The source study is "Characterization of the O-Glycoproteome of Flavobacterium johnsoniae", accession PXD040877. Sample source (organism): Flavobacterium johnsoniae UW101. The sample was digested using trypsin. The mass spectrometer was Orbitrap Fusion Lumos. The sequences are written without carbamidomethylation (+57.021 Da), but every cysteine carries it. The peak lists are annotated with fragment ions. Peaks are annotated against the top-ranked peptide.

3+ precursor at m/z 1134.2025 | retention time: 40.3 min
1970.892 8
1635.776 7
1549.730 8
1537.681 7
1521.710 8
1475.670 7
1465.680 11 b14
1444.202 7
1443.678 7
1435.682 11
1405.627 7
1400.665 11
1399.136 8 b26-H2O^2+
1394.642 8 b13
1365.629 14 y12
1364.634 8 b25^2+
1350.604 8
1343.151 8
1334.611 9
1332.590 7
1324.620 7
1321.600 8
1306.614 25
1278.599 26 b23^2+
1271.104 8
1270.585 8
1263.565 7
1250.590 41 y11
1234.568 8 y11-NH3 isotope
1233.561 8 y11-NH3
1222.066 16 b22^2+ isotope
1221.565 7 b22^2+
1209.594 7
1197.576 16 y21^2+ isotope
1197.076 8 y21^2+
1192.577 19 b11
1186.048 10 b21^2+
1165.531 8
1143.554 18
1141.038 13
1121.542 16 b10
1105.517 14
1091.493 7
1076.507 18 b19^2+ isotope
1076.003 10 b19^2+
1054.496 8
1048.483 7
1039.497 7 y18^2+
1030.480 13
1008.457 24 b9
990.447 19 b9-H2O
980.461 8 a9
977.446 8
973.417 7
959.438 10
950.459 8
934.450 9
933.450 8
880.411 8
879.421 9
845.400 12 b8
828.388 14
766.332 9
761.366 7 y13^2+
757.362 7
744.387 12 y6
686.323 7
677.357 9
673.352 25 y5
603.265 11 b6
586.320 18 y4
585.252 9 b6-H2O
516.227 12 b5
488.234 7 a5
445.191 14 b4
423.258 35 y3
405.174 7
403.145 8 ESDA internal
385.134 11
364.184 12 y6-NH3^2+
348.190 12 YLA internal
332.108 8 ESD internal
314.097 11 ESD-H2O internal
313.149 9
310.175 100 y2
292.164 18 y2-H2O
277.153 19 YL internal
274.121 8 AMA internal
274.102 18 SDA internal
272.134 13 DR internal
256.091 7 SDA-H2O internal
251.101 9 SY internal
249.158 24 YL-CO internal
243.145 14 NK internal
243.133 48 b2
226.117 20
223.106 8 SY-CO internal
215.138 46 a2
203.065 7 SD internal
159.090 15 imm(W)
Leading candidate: LESDASNKYLAMAAWLDRN[Deamidated]GYANTASYLYK
Est. probability: 0.98
Calculated mass: 3399.6082 Da
Error: -6.6 ppm
Bonds covered: 22 of 29
Protein: Ferritin (Fjoh_0690, A5FM49)
Location: 25-54
Species: Flavobacterium johnsoniae
Neutral mass: 3399.586 Da